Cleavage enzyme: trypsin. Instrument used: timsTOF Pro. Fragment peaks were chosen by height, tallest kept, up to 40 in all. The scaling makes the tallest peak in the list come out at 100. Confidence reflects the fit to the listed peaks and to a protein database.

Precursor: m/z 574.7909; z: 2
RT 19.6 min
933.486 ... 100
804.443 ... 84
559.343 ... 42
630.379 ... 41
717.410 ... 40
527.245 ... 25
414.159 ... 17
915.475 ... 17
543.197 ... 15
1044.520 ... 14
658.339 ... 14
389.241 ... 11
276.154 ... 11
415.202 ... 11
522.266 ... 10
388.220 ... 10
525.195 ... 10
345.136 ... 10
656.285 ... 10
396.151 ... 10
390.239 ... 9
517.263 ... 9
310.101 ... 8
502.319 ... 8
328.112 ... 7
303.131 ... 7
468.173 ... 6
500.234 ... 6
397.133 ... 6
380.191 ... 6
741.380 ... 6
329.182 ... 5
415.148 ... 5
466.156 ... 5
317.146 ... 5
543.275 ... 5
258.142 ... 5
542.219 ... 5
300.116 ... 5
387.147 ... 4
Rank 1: SQESSAGLLEK
Chance of being right: 99%
Mods: none
Error: -4.2 ppm
Share of listed intensity explained: 71%
Bonds covered: 8 of 10
Matched peaks: {"258.142": "y2-H2O", "276.154": "y2", "303.131": "int SSAG", "317.146": "a3", "328.112": "b3-NH3", "329.182": "int SAGL", "345.136": "b3", "389.241": "y3", "414.159": "b4-H2O", "415.148": "b4-NH3", "502.319": "y4", "522.266": "y10-H2O 2+", "559.343": "y5", "630.379": "y6", "717.410": "y7", "804.443": "y8", "915.475": "y9-H2O", "933.486": "y9", "1044.520": "y10-NH3"}